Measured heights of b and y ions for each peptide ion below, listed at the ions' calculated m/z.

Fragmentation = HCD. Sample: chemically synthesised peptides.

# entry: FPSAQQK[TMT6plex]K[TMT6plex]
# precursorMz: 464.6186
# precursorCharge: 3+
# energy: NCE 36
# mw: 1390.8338
# MZ	Relative intensity	Annotation
245.128	60	b2
332.160	20	b3
367.270	120	y2++
376.276	480	y1
431.300	220	y3++
495.329	220	y4++
530.848	400	y5++
574.364	1000	y6++
622.890	190	y7++
861.592	20	y3

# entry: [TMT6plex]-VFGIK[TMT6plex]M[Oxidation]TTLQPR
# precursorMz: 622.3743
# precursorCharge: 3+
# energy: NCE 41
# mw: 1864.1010
# MZ	Relative intensity	Annotation
175.119	589	y1
272.172	534	y2
329.239	1000	b1
400.230	96	y3
476.307	343	b2
502.339	493	b5++
513.314	260	y4
533.328	534	b3
575.857	55	b6++
614.362	1000	y5
626.380	68	b7++
646.413	397	b4
676.904	68	b8++
695.408	27	y10++
715.410	329	y6
733.446	27	b9++
768.942	27	y11++
797.476	55	b10++

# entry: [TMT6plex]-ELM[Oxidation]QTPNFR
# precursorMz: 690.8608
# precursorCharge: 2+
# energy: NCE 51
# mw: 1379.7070
# MZ	Relative intensity	Annotation
175.119	800	y1
322.187	260	y2
359.213	1000	b1
472.297	650	b2
533.283	630	y4
619.332	60	b3
634.331	60	y5
762.389	50	y6

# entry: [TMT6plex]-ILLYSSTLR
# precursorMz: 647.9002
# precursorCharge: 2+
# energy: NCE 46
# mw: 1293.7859
# MZ	Relative intensity	Annotation
175.119	1000	y1
288.203	120	y2
343.254	730	b1
389.251	60	y3
456.338	700	b2
476.283	50	y4
563.315	80	y5
569.422	700	b3
726.378	100	y6
732.486	200	b4
819.518	90	b5
839.462	60	y7
952.546	120	y8

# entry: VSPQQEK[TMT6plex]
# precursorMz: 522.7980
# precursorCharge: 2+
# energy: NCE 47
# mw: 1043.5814
# MZ	Relative intensity	Annotation
376.276	1000	y1
505.318	920	y2
633.377	930	y3
761.435	200	y4

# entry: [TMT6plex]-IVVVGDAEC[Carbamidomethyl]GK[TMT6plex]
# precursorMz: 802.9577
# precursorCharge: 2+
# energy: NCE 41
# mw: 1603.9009
# MZ	Relative intensity	Annotation
343.254	1000	b1
376.276	190	y1
433.297	200	y2
442.323	930	b2
541.391	550	b3
593.328	280	y3
640.460	140	b4
697.481	40	b5
722.370	100	y4
793.408	260	y5
812.508	180	b6
883.545	40	b7
908.435	60	y6
965.456	180	y7
1012.588	30	b8
1064.524	120	y8
1163.593	70	y9
1262.661	70	y10

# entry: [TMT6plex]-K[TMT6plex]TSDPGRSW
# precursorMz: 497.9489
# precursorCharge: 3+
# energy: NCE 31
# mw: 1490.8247
# MZ	Relative intensity	Annotation
205.097	20	y1
292.129	20	y2
294.218	20	b1++
388.258	10	b3++
445.771	1000	b4++
522.808	30	b6++
602.305	530	y5